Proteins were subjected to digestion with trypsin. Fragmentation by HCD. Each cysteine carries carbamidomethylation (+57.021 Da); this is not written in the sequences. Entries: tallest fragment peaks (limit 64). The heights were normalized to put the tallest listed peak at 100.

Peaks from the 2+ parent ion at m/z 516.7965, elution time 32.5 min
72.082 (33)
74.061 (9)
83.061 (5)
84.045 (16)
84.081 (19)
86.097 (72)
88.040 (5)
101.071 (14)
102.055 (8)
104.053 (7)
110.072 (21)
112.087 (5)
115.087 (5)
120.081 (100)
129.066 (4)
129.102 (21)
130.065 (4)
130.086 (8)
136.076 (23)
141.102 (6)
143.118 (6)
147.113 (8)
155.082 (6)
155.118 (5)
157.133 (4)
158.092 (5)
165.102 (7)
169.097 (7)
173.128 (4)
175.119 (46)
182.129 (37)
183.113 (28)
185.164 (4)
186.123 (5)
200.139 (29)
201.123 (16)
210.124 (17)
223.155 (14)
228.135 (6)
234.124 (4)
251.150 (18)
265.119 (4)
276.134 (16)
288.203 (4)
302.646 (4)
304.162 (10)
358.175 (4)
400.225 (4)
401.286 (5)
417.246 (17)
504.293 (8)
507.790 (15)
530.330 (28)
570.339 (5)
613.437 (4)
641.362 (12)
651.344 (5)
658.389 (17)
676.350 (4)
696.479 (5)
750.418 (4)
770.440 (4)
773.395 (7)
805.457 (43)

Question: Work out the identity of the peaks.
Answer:
mz,ion
175.119,y1 +R
304.162,y2 +E
417.246,y3 +L
530.330,y4 +L
658.389,y5 +Q
805.457,y6 +F
228.135,b2 +QV
158.092,y1-NH3
641.362,y5-NH3
210.124,b2-H2O
358.175,b3-NH3
101.071,a1
200.139,a2
507.790,parent-H2O++
276.134,internal FQ
72.082,Imm-V
84.045,Imm-E-H2O
86.097,Imm-L/I
102.055,Imm-E
112.087,Imm-R-NH3
120.081,Imm-F

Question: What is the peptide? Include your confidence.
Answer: QVFQLLER, probability 0.99

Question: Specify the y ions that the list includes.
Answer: y1, y2, y3, y4, y5 and y6.